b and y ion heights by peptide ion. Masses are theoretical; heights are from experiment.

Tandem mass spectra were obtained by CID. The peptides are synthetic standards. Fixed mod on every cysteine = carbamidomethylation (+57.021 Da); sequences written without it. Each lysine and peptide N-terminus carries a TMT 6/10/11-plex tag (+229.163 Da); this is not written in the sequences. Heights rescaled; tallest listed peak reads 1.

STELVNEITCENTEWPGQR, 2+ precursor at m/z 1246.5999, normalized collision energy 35
[360.199,0.010] = y3;
[418.250,0.110] = b2;
[457.252,0.500] = y4;
[547.292,0.850] = b3;
[643.331,0.850] = y5;
[660.377,0.800] = b4;
[759.445,0.760] = b5;
[772.374,0.120] = y6;
[810.360,0.010] = y13^2;
[873.488,0.610] = b6;
[916.915,0.020] = y15^2;
[973.457,0.020] = y16^2;
[987.464,0.500] = y8;
[1002.531,1.000] = b7;
[1088.502,0.060] = y18^2;
[1115.615,0.670] = b8;
[1116.507,0.770] = y9;
[1216.662,0.320] = b9;
[1276.537,0.340] = y10;
[1376.693,0.070] = b10;
[1377.585,0.910] = y11;
[1490.669,0.480] = y12;
[1505.735,0.210] = b11;
[1619.712,0.310] = y13;
[1720.826,0.070] = b13;
[1733.755,0.540] = y14;
[1832.823,0.340] = y15;
[1849.869,0.310] = b14;
[1945.907,0.120] = y16

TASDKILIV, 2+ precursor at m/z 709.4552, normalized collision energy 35
[331.218,0.020] = b1;
[402.255,0.020] = b2;
[481.290,0.120] = b5^2;
[489.287,0.010] = b3;
[537.832,0.220] = b6^2;
[594.374,0.610] = b7^2;
[604.314,0.250] = b4;
[650.916,1.000] = b8^2;
[814.596,0.180] = y5;
[929.623,0.010] = y6;
[1016.655,0.030] = y7;
[1087.692,0.030] = y8

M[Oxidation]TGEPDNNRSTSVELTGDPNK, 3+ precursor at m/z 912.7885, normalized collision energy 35
[376.276,0.078] = y1;
[377.206,0.020] = b1;
[490.319,0.020] = y2;
[587.371,0.882] = y3;
[601.335,0.020] = y9^2;
[664.317,0.078] = b4;
[759.420,0.039] = y5;
[817.886,0.020] = b13^2;
[860.468,0.059] = y6;
[876.397,0.098] = b6;
[882.407,0.078] = b14^2;
[930.984,0.294] = y15^2;
[938.949,0.039] = b15^2;
[973.552,0.059] = y7;
[989.473,0.039] = b16^2;
[990.440,0.020] = b7;
[1037.024,0.196] = y17^2;
[1075.497,1.000] = b18^2;
[1102.594,0.020] = y8;
[1130.056,0.059] = y19^2;
[1181.045,0.059] = b20^2